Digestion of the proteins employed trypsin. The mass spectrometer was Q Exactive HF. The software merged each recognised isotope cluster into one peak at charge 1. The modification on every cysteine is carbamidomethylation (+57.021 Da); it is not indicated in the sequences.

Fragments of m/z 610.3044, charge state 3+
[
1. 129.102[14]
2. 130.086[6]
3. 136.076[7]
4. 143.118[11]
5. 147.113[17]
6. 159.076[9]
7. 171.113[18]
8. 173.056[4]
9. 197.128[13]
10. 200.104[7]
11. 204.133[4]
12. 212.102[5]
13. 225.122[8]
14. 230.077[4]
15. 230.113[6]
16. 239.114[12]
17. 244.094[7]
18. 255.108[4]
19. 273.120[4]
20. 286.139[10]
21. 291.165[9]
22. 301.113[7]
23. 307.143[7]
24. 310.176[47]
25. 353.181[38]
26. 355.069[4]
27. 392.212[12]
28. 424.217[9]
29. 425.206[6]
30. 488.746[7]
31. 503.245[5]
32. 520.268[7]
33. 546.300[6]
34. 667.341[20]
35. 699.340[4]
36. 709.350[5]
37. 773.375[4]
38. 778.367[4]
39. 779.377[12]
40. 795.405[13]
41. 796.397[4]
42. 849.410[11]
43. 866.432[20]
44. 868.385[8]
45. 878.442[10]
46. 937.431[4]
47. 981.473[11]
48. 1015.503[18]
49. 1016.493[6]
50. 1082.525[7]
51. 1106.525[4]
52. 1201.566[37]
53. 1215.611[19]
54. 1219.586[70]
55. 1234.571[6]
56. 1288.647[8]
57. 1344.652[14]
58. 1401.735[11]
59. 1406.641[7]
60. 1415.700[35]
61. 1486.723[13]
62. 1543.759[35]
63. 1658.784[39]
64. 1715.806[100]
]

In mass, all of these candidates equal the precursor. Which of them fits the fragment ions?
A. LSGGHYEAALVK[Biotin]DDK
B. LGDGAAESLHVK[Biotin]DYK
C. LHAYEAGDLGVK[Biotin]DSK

Pick B, LGDGAAESLHVK[Biotin]DYK. b and y ions with a match: 2 for A, 15 for B and 4 for C.

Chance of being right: 90%
Interpreted peaks:
147.113,y(1)
310.176,y(2)
425.206,y(3)
779.377,y(4)
878.442,y(5)
1015.503,y(6)
1215.611,y(8)
1344.652,y(9)
1415.700,y(10)
1486.723,y(11)
1543.759,y(12)
1658.784,y(13)
1715.806,y(14)
171.113,b(2)
286.139,b(3)
129.102,y(1)-H2O
130.086,y(1)-NH3
143.118,a(2)
173.056,int(GD)
200.104,int(GAA)
230.077,int(GDG)
244.094,int(DGA)
301.113,int(GDGA)
136.076,immonium Y